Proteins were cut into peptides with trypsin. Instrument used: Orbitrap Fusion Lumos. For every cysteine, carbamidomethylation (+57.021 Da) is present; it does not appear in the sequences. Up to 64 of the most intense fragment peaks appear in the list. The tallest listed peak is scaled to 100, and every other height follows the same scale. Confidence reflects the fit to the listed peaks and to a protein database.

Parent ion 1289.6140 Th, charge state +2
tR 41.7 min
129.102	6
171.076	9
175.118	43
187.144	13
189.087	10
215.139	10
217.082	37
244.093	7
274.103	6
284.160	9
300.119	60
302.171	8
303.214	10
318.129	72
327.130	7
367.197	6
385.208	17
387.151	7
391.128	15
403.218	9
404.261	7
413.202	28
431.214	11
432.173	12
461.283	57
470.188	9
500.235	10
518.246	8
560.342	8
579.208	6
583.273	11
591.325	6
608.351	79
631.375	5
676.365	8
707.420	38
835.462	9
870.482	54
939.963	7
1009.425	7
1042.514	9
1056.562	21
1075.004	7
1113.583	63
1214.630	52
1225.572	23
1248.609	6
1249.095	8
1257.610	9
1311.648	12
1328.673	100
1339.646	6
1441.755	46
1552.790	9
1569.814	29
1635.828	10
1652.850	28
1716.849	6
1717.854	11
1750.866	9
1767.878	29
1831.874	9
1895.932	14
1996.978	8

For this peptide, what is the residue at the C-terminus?
That is arginine (R).

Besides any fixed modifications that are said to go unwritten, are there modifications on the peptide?
Yes. Reportable: oxidation on M9.

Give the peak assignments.
175.118 y1; 187.144 internal TI-CO; 189.087 a2; 215.139 internal TI; 217.082 b2; 244.093 internal QD; 284.160 internal TIS-H2O; 300.119 b3-H2O; 302.171 internal TIS; 303.214 y2; 318.129 b3; 391.128 internal QDM[Oxidation]; 403.218 a4; 404.261 y3; 413.202 b4-H2O; 431.214 b4; 432.173 internal STQD; 461.283 y4; 500.235 b5-H2O; 518.246 b5; 591.325 y5-NH3; 608.351 y5; 707.420 y6; 870.482 y7; 1056.562 y8; 1113.583 y9; 1214.630 y10; 1257.610 precursor-CH4SO++; 1311.648 y11-NH3; 1328.673 y11; 1441.755 y12; 1552.790 y13-NH3; 1569.814 y13; 1652.850 y14-CH4SO; 1716.849 y14; 1717.854 y14 M+1; 1767.878 y15-CH4SO; 1831.874 y15; 1895.932 y16-CH4SO; 1996.978 y17-CH4SO

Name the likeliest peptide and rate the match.
SETISTQDM[Oxidation]QLNTGWYVFGTKR (99%)

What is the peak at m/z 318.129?
m/z 318.129 is b3: the first 3 residues (SET), charge 1+.